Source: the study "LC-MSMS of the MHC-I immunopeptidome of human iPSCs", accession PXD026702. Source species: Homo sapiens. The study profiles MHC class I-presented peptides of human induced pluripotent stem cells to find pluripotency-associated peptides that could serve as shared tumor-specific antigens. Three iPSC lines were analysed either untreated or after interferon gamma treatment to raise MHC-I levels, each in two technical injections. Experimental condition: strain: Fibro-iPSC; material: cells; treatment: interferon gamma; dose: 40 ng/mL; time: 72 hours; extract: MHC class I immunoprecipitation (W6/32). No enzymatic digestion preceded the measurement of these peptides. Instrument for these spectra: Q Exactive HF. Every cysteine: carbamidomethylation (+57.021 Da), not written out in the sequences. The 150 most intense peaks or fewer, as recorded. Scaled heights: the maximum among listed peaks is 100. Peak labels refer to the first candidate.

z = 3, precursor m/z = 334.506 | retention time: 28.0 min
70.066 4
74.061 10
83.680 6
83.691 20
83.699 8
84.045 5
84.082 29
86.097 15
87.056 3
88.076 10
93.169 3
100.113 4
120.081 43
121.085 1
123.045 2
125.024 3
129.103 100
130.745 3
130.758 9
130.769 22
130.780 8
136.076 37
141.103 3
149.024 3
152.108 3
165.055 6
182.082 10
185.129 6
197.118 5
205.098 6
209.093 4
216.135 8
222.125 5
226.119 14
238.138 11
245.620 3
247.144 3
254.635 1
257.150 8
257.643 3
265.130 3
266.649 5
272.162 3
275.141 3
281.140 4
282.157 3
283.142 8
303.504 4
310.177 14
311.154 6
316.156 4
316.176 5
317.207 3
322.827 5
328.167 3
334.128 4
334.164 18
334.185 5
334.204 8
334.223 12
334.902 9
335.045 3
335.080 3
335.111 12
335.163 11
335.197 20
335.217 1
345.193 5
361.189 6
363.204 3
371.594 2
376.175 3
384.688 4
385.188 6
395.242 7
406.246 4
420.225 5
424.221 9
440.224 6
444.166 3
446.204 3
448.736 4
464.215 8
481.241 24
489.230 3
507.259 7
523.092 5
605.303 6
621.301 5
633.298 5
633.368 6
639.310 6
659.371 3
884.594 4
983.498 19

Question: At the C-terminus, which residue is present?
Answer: The residue is tyrosine (Y).

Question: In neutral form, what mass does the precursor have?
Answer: Computed: 1000.496 Da. Method: (m/z − 1.00728) × 3.

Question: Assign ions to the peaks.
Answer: imm(T) (74.061), imm(K-NH3) (84.082), imm(N) (87.056), imm(F) (120.081), imm(F) iso1 (121.085), imm(Y) (136.076), y1 (182.082), b2 (216.135), b6-NH3(2+) (281.140), y2 (310.177), y6-H2O(2+) (311.154), b3-H2O (345.193), b3 (363.204), y7-H2O(2+) (384.688), b4 (420.225), y3 (424.221), y8-H2O(2+) (448.736), y4-NH3 (464.215), y4 (481.241), y6-H2O (621.301), y6 (639.310)

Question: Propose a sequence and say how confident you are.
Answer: SKFGTGNKY
Match probability: 99%

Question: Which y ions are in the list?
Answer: y1, y2, y3, y4 and y6.

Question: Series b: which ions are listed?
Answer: b2, b3 and b4.

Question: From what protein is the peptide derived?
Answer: Insulin-degrading enzyme (IDE, P14735), residues 216 to 224.